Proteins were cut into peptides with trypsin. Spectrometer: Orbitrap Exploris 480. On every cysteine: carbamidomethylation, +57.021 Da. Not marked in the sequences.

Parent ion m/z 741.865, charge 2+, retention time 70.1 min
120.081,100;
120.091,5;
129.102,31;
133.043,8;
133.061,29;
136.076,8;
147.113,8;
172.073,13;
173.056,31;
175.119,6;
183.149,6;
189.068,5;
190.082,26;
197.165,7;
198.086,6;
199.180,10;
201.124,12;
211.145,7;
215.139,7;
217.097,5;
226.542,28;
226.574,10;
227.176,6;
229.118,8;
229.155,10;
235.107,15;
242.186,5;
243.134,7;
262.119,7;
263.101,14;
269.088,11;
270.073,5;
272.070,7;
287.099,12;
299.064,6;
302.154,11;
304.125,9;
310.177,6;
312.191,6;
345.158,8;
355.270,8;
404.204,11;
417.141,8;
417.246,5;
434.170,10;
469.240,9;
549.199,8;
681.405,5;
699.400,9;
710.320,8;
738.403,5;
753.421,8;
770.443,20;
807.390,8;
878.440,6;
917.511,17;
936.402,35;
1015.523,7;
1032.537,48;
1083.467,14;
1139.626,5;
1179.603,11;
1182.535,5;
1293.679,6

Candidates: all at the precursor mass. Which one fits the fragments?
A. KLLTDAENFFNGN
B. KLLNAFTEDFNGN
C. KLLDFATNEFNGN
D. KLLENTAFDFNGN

Choice D (KLLENTAFDFNGN).

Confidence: confident, 99%
Identified fragments: 120.081 [imm(F)] | 133.061 [y1] | 172.073 [y2-H2O] | 173.056 [y2-NH3] | 190.082 [y2] | 199.180 [int LL-CO] | 215.139 [int LE-CO] | 227.176 [int LL] | 235.107 [int FD-CO] | 242.186 [b2] | 243.134 [int LE] | 262.119 [int FN] | 263.101 [int FD] | 287.099 [y3-NH3] | 304.125 [y3] | 355.270 [b3] | 434.170 [y4-NH3] | 549.199 [y5-NH3] | 699.400 [b6] | 753.421 [b7-NH3] | 770.443 [b7] | 917.511 [b8] | 1032.537 [b9] | 1179.603 [b10]